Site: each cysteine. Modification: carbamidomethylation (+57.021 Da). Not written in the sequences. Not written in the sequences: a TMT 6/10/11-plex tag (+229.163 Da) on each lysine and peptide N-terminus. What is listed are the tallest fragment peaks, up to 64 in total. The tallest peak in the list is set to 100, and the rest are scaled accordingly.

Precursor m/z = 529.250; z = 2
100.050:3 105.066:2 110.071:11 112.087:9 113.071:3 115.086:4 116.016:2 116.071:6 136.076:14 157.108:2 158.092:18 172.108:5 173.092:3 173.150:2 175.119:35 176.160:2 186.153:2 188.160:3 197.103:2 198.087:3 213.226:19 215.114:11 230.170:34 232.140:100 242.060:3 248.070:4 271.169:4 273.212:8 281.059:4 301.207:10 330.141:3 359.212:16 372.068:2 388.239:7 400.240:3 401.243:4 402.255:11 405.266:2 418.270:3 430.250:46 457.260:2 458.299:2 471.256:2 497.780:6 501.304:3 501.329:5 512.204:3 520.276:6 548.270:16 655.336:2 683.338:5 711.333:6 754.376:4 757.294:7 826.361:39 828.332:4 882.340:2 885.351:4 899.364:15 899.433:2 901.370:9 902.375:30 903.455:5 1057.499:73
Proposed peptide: ASCYDGR 98%
Elemental formula: C40[13C]4H69N12[15N]O15S | Calculated monoisotopic mass: 1056.4861 Da | Backbone bonds with an ion: 6 of 6 | Neutral mass: 1056.485 Da
Peaks accounted for: 175.119 (y1 +R) | 232.140 (y2 +G) | 757.294 (y6) | 301.207 (b1 +A) | 388.239 (b2 +S) | 548.270 (b3 +C) | 711.333 (b4 +Y) | 826.361 (b5 +D) | 157.108 (y1-H2O) | 158.092 (y1-NH3) | 215.114 (y2-NH3) | 330.141 (y3-NH3) | 273.212 (a1) | 520.276 (a3) | 683.338 (a4) | 1057.499 (p) | 248.070 (int. SC) | 112.087 (R-NH3 immonium) | 136.076 (Y immonium) | 230.170 (tag ion)

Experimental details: Sample organism: Homo sapiens. Proteolytic enzyme: trypsin. Measured on Q Exactive HF-X. These are deconvoluted peaks, so an ion of higher charge, the precursor included, can appear at its 1+ m/z.